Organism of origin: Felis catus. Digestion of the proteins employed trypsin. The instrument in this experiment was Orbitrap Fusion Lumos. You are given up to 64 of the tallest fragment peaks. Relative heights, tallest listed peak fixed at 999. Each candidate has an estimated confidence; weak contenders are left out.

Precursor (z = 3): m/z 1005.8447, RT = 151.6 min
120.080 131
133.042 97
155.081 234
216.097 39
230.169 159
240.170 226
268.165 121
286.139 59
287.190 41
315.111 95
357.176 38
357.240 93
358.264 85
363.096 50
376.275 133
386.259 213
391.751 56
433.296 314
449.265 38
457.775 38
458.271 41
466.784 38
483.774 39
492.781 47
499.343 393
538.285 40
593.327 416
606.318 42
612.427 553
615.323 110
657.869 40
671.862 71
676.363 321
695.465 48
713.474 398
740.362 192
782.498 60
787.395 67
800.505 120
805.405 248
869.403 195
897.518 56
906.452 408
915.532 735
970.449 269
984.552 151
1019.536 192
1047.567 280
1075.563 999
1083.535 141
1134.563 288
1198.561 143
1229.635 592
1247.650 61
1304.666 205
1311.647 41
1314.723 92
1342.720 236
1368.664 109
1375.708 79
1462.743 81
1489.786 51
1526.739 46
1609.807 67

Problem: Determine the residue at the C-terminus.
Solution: Residue: lysine (K).

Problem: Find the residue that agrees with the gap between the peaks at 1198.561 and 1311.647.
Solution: A difference of 113.086 is observed; it matches leucine or isoleucine (L/I), residue mass 113.084.

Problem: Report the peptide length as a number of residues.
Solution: It has 24 residues.

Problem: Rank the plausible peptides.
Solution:
1. [+229.1629]-GVILTSDC[+57.0215]PGIFSAGLDLTEM[+15.9949]C[+57.0215]GK[+229.1629], 99%

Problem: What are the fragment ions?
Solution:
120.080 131 immonium F
133.042 97 immonium C(cam)
155.081 234 internal-PG
216.097 39 internal-SAG
230.169 159 tag ion
240.170 226 unknown
268.165 121 internal-PGI
286.139 59 internal-GLD
287.190 41 b1
315.111 95 internal-C[+57.0215]PG
357.176 38 internal-AGLD
357.240 93 unknown
358.264 85 a2
363.096 50 internal-SDC[+57.0215]
376.275 133 y1
386.259 213 b2
391.751 56 unknown
433.296 314 y2
449.265 38 unknown
457.775 38 unknown
458.271 41 unknown
466.784 38 unknown
483.774 39 unknown
492.781 47 unknown
499.343 393 b3
538.285 40 unknown
593.327 416 y3
606.318 42 unknown
612.427 553 b4
615.323 110 unknown
657.869 40 unknown
671.862 71 unknown
676.363 321 y4-CH4SO
695.465 48 b5-H2O
713.474 398 b5
740.362 192 y4
782.498 60 b6-H2O
787.395 67 unknown
800.505 120 b6
805.405 248 y5-CH4SO
869.403 195 y5
897.518 56 b7-H2O
906.452 408 y6-CH4SO
915.532 735 b7
970.449 269 y6
984.552 151 unknown
1019.536 192 y7-CH4SO
1047.567 280 a8
1075.563 999 b8
1083.535 141 y7
1134.563 288 y8-CH4SO
1198.561 143 y8
1229.635 592 b10
1247.650 61 y9-CH4SO
1304.666 205 y10-CH4SO
1311.647 41 y9
1314.723 92 a11
1342.720 236 b11
1368.664 109 y10
1375.708 79 y11-CH4SO
1462.743 81 y12-CH4SO
1489.786 51 b12
1526.739 46 y12
1609.807 67 y13-CH4SO

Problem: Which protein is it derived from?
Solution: Enoyl-CoA delta isomerase 1 (ECI1, A0ABI7WFY7), residues 223 to 246.

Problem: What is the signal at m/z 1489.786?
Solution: m/z 1489.786 corresponds to b12, i.e. the first 12 residues (GVILTSDCPGIF), charge 1+.